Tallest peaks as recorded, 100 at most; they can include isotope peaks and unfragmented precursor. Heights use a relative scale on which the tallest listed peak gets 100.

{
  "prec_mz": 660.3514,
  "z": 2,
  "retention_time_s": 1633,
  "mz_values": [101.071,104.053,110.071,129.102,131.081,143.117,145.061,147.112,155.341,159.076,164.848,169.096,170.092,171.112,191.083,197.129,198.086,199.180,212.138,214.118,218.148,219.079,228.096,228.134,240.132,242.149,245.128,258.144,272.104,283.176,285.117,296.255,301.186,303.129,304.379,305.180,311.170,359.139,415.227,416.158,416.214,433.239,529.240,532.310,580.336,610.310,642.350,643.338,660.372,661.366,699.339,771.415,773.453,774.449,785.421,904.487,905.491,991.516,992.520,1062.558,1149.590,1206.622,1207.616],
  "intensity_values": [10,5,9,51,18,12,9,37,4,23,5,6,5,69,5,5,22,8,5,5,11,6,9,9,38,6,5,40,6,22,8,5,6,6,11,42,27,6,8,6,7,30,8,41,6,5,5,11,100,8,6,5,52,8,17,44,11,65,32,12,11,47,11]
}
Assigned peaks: 147.112 (y1); 218.148 (y2); 305.180 (y3); 433.239 (y4); 532.310 (y5); 773.453 (y7); 904.487 (y8); 991.516 (y9); 1062.558 (y10); 1149.590 (y11); 1206.622 (y12); 171.112 (b2); 258.144 (b3); 416.214 (b5); 129.102 (y1-H2O); 415.227 (y4-H2O); 642.350 (y6-H2O); 643.338 (y6-NH3); 240.132 (b3-H2O); 311.170 (b4-H2O); 529.240 (b6-H2O); 143.117 (a2); 131.081 (int. SA-CO); 145.061 (int. GS); 159.076 (int. SA); 191.083 (int. SM-CO); 219.079 (int. SM); 228.134 (int. QV); 242.149 (int. LQ); 303.129 (int. GSAS); 101.071 (immonium Q); 104.053 (immonium M); 774.449 (y7 iso1); 905.491 (y8 iso1); 992.520 (y9 iso1); 1207.616 (y12 iso1)
Peptide: IGSASMLQVQSAK
Match confidence: 99%
Mods: none
Precursor mass error: -2.5 ppm
Share of listed intensity explained: 73%
Neutral mass: 1318.688 Da
Stretches of unproven order: L7-Q8

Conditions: Organism of origin: Prorocentrum donghaiense. Experimental condition: material: cells (field phytoplankton); setting: coastal sea, dinoflagellate bloom area; extract: tryptic peptides, high-pH reversed-phase fraction. Digestion was done with trypsin. Spectra from Q Exactive HF, fragmentation method HCD.